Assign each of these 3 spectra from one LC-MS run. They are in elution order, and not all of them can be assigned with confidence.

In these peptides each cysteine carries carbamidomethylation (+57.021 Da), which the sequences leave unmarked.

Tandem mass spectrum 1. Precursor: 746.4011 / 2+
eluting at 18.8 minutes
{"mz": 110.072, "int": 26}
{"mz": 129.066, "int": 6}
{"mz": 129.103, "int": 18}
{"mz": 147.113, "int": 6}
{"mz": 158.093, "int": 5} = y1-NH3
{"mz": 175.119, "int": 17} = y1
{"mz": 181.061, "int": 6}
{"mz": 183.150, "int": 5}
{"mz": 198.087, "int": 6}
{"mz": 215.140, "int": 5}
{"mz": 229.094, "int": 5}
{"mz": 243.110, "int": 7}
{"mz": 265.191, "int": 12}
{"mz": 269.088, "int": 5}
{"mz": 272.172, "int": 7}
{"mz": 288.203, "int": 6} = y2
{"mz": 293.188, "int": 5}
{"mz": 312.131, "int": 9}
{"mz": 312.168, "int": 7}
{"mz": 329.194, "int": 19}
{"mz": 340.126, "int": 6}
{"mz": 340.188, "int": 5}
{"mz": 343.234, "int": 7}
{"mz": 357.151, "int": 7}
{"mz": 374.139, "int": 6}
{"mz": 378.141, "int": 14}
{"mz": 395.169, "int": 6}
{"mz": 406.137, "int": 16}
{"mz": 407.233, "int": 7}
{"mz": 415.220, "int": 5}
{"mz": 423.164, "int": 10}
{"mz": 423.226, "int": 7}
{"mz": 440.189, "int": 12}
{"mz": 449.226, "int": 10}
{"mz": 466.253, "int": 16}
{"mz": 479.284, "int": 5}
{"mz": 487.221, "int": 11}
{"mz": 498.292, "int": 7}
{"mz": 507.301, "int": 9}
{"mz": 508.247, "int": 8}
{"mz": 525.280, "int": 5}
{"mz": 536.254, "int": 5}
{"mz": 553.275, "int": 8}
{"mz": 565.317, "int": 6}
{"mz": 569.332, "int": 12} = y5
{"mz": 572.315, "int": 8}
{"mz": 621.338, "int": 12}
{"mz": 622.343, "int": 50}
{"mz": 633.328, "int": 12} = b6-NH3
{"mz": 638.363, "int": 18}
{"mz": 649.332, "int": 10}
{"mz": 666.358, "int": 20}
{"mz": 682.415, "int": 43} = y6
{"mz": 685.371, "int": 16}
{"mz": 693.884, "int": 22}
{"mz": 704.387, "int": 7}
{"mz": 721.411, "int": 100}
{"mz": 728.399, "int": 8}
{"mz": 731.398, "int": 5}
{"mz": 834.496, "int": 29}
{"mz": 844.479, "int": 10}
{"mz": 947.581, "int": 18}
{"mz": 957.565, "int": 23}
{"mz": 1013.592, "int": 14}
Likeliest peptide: TVSYKACLPPSLR
Assignment confidence: 35%
Alternatives: n/a
Observed mass: 1490.788 Da

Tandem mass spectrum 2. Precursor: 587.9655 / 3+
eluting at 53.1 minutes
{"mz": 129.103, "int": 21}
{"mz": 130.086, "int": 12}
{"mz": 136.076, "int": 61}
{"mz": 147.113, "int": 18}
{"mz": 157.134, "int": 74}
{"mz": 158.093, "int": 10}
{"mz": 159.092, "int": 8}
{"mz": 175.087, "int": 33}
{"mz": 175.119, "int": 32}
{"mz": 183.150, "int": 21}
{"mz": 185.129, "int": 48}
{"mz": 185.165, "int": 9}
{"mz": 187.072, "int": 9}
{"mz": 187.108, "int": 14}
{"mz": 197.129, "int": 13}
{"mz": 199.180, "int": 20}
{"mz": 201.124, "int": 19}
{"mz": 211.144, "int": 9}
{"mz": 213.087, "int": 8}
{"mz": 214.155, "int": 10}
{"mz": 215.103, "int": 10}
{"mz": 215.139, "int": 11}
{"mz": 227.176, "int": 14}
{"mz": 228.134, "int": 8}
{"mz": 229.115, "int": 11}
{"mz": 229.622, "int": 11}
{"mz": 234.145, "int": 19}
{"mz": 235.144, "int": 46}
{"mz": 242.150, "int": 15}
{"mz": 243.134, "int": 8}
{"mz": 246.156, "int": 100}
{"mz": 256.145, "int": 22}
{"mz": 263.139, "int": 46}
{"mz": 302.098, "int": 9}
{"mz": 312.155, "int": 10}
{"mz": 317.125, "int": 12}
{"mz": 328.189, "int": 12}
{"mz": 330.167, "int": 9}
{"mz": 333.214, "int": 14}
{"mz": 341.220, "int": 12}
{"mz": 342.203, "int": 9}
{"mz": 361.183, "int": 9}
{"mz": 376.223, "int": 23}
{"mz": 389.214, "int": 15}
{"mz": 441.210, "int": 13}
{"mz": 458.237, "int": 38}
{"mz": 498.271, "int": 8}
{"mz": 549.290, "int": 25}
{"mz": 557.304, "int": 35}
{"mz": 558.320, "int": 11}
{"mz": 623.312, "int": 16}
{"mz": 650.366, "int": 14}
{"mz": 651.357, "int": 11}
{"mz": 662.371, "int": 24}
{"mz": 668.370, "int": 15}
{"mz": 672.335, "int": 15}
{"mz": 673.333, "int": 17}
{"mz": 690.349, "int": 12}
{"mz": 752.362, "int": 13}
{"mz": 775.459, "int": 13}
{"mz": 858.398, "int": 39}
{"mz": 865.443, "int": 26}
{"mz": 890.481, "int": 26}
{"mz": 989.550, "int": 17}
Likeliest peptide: unidentified
Observed mass: 1760.875 Da

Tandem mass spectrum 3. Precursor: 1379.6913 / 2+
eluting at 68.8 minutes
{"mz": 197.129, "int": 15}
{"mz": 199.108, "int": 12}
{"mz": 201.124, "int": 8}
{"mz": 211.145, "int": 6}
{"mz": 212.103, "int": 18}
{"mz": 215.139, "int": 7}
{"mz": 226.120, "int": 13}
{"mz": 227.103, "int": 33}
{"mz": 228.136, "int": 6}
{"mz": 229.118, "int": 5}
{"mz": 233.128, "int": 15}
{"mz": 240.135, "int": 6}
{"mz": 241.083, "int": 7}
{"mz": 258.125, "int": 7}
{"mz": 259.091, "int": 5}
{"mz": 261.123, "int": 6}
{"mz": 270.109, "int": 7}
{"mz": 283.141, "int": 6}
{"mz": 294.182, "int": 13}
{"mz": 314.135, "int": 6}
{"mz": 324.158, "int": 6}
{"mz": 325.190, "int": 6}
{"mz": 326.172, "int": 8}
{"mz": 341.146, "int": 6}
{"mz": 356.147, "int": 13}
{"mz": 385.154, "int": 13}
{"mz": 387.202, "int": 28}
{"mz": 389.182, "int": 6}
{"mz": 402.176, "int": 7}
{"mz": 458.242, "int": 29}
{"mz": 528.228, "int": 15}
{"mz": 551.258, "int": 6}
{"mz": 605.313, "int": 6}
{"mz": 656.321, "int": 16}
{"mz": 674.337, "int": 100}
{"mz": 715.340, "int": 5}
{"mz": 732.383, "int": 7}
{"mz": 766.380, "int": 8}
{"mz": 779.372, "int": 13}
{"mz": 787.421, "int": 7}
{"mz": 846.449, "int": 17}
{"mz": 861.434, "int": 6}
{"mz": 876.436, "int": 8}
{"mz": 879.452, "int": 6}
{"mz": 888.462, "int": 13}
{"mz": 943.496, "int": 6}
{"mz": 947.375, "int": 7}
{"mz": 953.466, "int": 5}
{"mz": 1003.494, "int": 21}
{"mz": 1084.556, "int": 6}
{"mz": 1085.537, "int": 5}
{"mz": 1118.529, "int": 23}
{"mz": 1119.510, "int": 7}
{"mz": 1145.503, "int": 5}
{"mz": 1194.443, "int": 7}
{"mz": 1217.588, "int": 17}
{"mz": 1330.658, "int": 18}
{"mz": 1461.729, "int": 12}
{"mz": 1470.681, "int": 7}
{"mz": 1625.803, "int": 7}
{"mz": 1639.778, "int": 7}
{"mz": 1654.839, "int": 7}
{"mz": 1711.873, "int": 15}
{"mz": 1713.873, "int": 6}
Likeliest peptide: unidentified
Observed mass: 2757.368 Da

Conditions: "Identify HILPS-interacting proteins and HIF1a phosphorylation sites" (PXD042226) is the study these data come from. Taxonomy: Homo sapiens. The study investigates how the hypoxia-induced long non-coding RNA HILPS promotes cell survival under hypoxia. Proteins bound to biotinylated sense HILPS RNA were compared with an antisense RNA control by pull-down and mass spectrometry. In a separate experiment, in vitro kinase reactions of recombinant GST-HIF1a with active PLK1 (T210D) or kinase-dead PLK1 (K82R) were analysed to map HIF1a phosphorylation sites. Recorded for this sample: material: in vitro kinase reaction (recombinant GST-HIF1a); treatment: kinase: PLK1 T210D (active). The protein sample was treated with trypsin for digestion. Data were collected with HCD fragmentation on Q Exactive.